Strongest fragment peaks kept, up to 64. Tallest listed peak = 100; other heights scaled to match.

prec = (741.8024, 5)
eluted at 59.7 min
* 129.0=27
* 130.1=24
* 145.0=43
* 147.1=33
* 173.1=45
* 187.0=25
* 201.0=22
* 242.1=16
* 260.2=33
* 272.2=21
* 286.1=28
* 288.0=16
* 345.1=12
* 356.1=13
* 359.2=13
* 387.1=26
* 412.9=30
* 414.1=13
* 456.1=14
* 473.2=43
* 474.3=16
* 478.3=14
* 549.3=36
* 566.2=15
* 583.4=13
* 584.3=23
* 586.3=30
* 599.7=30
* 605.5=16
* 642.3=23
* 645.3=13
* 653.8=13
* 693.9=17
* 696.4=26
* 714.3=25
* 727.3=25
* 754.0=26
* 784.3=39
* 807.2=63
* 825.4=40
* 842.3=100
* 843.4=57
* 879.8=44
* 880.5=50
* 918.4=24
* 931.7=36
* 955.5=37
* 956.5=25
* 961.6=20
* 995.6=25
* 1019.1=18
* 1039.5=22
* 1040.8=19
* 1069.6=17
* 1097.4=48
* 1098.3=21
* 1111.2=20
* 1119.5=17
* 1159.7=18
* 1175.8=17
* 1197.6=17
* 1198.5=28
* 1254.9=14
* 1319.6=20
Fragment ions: y1 +K = 147.1, y2 +L = 260.2, y5 +INV = 586.3, y6 +Q = 714.3, y7 +Q = 842.3, y8 +I = 955.5, y10 +EL = 1197.6, b2 +TA = 173.1, b3 +V = 272.2, b23++ = 1111.2, b24++ +E = 1175.8, b24+++ = 784.3, b26++ +SA = 1254.9, b27+++ +E = 879.8, b31+++ = 1040.8, y1-H2O = 129.0, y2-H2O = 242.1, y6-H2O = 696.4, b6-H2O = 583.4, b6-NH3 = 584.3, a2 = 145.0, a11 = 1039.5, y3 or b4 = 359.2, y4 or b5 = 473.2, b17++ or y7-NH3 = 825.4, y25+++ or b9-NH3 = 880.5, y25++ or b27++ = 1319.6, y7 13C = 843.4, y8 13C = 956.5
Proposed peptide: TAVSNKPAQGIGKKPATVGNGEDESAELIQQINVLK (confidence 90%)
Modified residues: none; Molecular formula: C159H270N46O55; Monoisotopic mass: 3703.9745 Da; Precursor mass error: +0.3 ppm; Cleavages seen: 12 of 35; Neutral mass: 3703.976 Da; Residues the ladder does not order: T1-A2, S4-D23, S25-A26, I32-V34

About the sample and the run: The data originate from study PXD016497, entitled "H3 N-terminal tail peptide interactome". The sample is from Xenopus laevis. Recorded for this sample: material: egg extract; extract: biotinylated H3.3 N-terminal tail peptide pull-down, streptavidin beads. Proteolysis: trypsin. Fragment spectra were generated by HCD and measured on Orbitrap Fusion. Fragment masses are of low resolution, good to about 0.5 m/z.